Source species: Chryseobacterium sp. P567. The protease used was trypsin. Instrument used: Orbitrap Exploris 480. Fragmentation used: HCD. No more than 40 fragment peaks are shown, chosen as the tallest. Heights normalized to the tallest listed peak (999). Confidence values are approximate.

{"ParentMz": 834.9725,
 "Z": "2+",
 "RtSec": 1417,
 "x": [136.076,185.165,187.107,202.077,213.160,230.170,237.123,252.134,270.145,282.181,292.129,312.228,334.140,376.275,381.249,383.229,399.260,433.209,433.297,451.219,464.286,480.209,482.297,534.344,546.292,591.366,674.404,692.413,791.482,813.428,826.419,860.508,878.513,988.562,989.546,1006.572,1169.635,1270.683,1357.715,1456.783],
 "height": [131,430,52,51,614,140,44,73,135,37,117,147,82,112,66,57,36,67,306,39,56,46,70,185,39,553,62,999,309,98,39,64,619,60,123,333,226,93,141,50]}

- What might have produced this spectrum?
  VIVSTYQSVTGTGK(tmt)
Estimated probability: 99%

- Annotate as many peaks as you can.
  136.076 = imm Y, 185.165 = a(2), 187.107 = VS internal, 213.160 = b(2), 230.170 = tag ion, 292.129 = YQ internal, 312.228 = b(3), 376.275 = y(1), 381.249 = b(4)-H2O, 399.260 = b(4), 433.297 = y(2), 451.219 = VSTY internal, 480.209 = STYQ internal, 482.297 = b(5)-H2O, 534.344 = y(3), 591.366 = y(4), 674.404 = y(5)-H2O, 692.413 = y(5), 791.482 = y(6), 860.508 = y(7)-H2O, 878.513 = y(7), 988.562 = y(8)-H2O, 989.546 = y(8)-NH3, 1006.572 = y(8), 1169.635 = y(9), 1270.683 = y(10), 1357.715 = y(11), 1456.783 = y(12)

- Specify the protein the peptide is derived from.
  Aspartate-semialdehyde dehydrogenase (asd, A0AAD0YXN7, Chryseobacterium indologenes), residues 147 to 160 (shared; other genes: 1).

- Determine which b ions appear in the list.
  b2, b3 and b4.

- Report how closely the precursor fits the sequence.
  Theoretical m/z 834.9721; mass error +0.5 ppm.

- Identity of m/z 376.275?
  m/z 376.275 = y(1); the last residue (K), charge 1+.